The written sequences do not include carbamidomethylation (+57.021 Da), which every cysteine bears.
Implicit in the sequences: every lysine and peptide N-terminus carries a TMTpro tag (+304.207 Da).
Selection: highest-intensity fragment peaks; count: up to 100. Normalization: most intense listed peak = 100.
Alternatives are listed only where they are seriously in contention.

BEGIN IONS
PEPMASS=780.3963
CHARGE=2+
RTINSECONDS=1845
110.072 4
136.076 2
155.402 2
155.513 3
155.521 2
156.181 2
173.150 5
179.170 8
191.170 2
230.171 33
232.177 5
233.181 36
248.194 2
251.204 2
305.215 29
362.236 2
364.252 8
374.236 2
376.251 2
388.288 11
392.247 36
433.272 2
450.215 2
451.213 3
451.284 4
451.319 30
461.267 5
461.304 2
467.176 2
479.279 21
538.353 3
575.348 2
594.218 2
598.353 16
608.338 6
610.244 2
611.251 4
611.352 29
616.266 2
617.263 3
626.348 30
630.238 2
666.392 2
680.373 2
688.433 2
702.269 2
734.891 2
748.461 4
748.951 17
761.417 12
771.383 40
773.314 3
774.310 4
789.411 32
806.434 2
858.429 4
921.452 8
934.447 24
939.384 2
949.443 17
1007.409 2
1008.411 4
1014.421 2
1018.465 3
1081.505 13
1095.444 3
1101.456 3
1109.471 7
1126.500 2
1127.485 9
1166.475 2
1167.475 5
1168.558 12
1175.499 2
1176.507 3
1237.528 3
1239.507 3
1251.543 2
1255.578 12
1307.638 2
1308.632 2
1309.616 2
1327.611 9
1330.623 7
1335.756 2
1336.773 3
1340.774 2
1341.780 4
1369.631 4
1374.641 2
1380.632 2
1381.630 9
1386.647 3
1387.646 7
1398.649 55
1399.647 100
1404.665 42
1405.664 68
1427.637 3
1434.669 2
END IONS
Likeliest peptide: SSFYCCK
Estimated probability: 0.99
Precursor mass error: +0.7 ppm; Bonds covered: 6 of 6; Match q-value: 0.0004; Protein match: Egl nine homolog 1 (EGLN1, Q9GZT9); Location: 38-44
Fragment assignments: 771.383: y3, 392.247: b1, 789.411: b4, 626.348: b3, 451.319: y1, 305.215: tag ion, 611.352: y2, 934.447: y4, 479.279: b2, 949.443: b5, 598.353: a3, 1081.505: y5, 761.417: a4, 364.252: a1, 921.452: a5, 1109.471: b6, 608.338: b3-H2O, 461.267: b2-H2O, 451.284: a2, 136.076: immonium Y

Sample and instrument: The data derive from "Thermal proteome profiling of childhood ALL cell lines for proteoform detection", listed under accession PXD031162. The material is from Homo sapiens. Sample conditions: material: cells; health: childhood B cell precursor acute lymphoblastic leukemia; extract: soluble protein after heat treatment; fraction: 56. The protease used was trypsin. Mass spectrometer: Q Exactive HF. Fragmentation method: HCD.